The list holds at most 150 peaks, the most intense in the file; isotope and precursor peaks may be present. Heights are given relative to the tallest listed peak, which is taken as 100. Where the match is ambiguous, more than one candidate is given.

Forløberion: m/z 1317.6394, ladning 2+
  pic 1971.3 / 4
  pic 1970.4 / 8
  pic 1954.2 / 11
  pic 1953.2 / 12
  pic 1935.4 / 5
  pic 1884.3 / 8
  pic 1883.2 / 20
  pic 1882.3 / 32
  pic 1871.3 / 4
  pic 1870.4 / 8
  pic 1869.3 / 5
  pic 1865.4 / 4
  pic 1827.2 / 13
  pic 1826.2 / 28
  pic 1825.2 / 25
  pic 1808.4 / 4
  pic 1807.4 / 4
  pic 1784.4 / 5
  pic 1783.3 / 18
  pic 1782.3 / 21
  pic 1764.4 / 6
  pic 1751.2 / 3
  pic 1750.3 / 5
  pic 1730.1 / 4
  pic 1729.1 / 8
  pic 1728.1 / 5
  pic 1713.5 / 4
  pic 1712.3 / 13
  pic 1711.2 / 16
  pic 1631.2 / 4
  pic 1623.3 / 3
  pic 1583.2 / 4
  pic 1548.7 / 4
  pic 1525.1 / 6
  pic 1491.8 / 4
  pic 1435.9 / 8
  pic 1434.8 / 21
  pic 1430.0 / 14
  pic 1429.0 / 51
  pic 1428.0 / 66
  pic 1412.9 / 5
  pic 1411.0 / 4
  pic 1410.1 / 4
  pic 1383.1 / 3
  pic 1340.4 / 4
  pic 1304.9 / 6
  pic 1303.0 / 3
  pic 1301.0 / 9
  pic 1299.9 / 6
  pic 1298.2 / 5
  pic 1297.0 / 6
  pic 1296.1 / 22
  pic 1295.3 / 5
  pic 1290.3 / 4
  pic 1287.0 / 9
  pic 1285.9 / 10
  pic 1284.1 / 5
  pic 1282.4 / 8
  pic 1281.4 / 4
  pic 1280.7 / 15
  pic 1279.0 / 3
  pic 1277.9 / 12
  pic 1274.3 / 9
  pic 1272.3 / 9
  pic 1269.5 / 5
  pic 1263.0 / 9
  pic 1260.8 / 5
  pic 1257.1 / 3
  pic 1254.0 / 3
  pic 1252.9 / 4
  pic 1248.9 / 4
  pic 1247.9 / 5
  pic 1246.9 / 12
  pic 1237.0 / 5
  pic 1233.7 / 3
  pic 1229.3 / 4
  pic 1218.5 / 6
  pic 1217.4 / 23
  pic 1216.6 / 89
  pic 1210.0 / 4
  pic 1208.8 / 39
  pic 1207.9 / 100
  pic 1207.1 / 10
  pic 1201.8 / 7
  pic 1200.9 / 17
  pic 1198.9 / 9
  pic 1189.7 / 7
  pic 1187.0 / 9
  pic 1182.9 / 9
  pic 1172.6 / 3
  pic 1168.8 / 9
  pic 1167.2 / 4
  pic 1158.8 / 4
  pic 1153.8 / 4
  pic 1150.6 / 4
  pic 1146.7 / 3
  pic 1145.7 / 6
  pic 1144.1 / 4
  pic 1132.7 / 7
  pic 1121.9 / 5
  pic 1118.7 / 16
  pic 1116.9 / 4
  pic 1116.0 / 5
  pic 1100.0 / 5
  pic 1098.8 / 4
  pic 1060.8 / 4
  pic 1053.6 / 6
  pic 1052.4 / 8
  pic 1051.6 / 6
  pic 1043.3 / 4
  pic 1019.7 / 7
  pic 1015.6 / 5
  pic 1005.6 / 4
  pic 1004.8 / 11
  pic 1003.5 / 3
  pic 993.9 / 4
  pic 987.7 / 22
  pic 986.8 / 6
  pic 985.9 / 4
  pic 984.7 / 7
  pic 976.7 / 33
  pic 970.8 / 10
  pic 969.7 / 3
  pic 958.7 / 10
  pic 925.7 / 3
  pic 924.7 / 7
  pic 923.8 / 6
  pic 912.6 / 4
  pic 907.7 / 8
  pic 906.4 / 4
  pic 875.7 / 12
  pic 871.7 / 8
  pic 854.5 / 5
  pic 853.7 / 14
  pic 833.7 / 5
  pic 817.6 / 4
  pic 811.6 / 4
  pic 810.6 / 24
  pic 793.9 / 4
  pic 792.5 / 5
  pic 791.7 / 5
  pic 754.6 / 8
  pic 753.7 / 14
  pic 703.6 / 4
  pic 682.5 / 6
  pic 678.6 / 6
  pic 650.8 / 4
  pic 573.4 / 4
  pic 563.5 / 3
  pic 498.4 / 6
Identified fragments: 753.7: b8 | 754.6: b8 13C | 810.6: b9 | 811.6: b9 13C | 853.7: y8 | 854.5: y8 13C | 907.7: b10 or y9-NH3 | 924.7: y9 | 925.7: y9 13C | 976.7: a11 | 986.8: b11-H2O | 987.7: b11-NH3 | 1004.8: b11 | 1005.6: b11 13C | 1182.9: b13-H2O | 1200.9: b13 | 1201.8: b13 13C | 1207.9: y12 | 1208.8: y12 13C | 1296.1: b14-H2O | 1297.0: b14-H2O 13C | 1304.9: y13-NH3 | 1410.1: b15-H2O | 1428.0: b15 | 1429.0: b15 13C | 1434.8: y14 | 1435.9: y14 13C | 1525.1: b16 | 1631.2: y16 | 1711.2: b18 | 1712.3: b18 13C | 1728.1: y17 | 1782.3: b19 | 1783.3: b19 13C | 1825.2: y18 | 1826.2: y18 13C | 1869.3: b20 | 1870.4: b20 13C | 1882.3: y19 | 1883.2: y19 13C | 1953.2: y20 | 1954.2: y20 13C | 1970.4: b21 | 1971.3: b21 13C
Proposed peptide: SLEPAPSAGPPPVINPGEASTSM[Oxidation]QVQG
How sure: confident
Alternatives: n/a
Modifications: oxidation on M23 | Chemical formula: C112H180N30O41S | Calculated monoisotopic mass: 2633.2643 Da | Error: -0.0 ppm | Explained intensity: 51% | Protein match: Proteasome subunit beta (SELMODRAFT_165201, D8QT24) | Species: Selaginella moellendorffii | Measured neutral mass: 2633.264 Da | Stretches of unproven order: S1-S7, P12-V13, I14-N15, G17-E18, S22-G27

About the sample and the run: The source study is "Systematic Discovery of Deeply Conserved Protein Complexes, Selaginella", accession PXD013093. The material is from Selaginella moellendorffii. Conditions of this sample: run type: fraction series; material: green tissue; extract: native protein extract, size exclusion chromatography; fraction: SEC fraction 12. Proteins were subjected to digestion with trypsin. Spectra were acquired on Orbitrap Fusion Lumos. Fragments were measured at unit resolution, so match them within 0.5 m/z.